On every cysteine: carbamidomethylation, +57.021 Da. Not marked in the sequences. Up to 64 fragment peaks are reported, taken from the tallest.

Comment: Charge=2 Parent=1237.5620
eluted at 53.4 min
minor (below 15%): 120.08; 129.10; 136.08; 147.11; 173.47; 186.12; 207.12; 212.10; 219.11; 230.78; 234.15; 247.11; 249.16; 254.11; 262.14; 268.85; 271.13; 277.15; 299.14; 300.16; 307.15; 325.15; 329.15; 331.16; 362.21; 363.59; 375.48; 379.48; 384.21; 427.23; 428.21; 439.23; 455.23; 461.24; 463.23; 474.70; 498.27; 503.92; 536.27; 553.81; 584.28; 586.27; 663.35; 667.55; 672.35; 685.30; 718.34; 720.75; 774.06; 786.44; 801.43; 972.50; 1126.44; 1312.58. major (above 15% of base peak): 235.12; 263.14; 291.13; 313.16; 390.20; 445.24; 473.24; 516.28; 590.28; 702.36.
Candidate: [Delta:H(2)C(2)]-TYVAEQFDSNVDDYVWAPNSK, probability 90%
Calculated monoisotopic mass: 2473.1074 Da | Intensity explained: 60% | Backbone bonds with an ion: 11 of 20 | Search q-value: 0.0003 | Observed mass: 2473.109 Da | Residues the ladder does not order: T1-Y2, F7-Y14, P18-N19
Peak annotations: y4 445.24, b2 291.13, y5 516.28, b3 390.20, a2 263.14, y6 702.36, b5 590.28, b4 461.24, y4-H2O 427.23, internal PN 212.10, y4-NH3 428.21, y7 801.43, internal PNS 299.14, internal VAE 300.16, immonium F 120.08, y2 234.15, internal AEQ 329.15, a3 362.21, b6 718.34, y5-H2O 498.27, y3-NH3 331.16, immonium Y 136.08, y1-H2O 129.10, y1 147.11

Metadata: The sample originates from Prevotella intermedia ATCC 25611 = DSM 20706. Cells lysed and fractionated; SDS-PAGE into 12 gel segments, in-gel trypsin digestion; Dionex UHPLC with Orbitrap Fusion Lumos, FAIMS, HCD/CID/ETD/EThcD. Conditions of this sample: strain: ATCC 25611. Proteins were cut into peptides with trypsin. Instrument = Orbitrap Fusion Lumos.